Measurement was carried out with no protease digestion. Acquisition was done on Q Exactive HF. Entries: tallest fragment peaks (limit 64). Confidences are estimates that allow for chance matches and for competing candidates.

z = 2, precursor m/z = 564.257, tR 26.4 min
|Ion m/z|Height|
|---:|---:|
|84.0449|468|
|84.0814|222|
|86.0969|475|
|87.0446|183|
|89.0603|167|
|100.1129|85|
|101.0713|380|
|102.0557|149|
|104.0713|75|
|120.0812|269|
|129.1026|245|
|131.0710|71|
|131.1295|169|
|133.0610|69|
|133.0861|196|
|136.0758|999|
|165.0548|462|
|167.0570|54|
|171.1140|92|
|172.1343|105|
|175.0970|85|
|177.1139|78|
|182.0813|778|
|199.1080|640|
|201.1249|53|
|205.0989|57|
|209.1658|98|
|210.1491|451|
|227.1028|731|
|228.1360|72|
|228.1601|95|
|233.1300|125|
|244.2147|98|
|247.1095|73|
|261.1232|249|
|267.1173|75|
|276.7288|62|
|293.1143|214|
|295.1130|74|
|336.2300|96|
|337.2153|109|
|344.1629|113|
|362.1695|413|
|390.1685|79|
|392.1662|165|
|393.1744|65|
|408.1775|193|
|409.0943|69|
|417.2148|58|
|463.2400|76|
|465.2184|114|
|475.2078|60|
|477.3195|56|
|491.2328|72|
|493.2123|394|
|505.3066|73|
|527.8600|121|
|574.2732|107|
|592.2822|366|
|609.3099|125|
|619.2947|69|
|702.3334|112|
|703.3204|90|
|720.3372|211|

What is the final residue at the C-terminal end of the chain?
That is tyrosine (Y).

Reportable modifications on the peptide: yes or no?
The answer is no.

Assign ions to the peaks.
182.0813 (y1 +Y) | 408.1775 (y3 +PE) | 199.1080 (b2 +TP) | 362.1695 (b3 +Y) | 493.2123 (b4 +M) | 592.2822 (b5 +V) | 720.3372 (b6 +Q) | 293.1143 (y2-H2O) | 390.1685 (y3-H2O) | 344.1629 (b3-H2O) | 574.2732 (b5-H2O) | 702.3334 (b6-H2O) | 171.1140 (a2) | 465.2184 (a4) | 392.1662 (int. PYM) | 491.2328 (int. PYMV) | 619.2947 (int. PYMVQ) | 84.0449 (imm(E-H2O)) | 101.0713 (imm(Q)) | 102.0557 (imm(E)) | 136.0758 (imm(Y))

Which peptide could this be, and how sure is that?
TPYMVQPEY
Confidence: 0.99
Other candidates: none

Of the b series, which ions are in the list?
b2, b3, b4, b5 and b6.